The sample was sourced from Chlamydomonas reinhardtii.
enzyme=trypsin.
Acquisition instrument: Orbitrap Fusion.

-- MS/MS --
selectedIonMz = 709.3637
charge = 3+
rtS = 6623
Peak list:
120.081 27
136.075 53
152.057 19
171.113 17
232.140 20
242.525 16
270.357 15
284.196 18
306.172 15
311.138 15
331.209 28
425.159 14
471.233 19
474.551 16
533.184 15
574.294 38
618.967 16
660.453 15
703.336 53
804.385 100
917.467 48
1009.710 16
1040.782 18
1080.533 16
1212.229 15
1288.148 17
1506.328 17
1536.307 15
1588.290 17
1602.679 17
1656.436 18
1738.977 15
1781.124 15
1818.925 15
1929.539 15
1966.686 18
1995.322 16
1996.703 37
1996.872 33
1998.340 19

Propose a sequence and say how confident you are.
- VALTDLSAQFYLTEQDVGR (confidence 99%)

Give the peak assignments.
- y2+, 232.140
- y3+, 331.209
- y5+, 574.294
- y6+, 703.336
- y7+, 804.385
- y8+, 917.467
- y9+, 1080.533
- b2+, 171.113
- b3+, 284.196
- internal-FY, 311.138
- F immonium, 120.081
- Y immonium, 136.075

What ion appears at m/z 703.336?
Assignment for m/z 703.336: y6+, i.e. the last 6 residues (EQDVGR), charge 1+.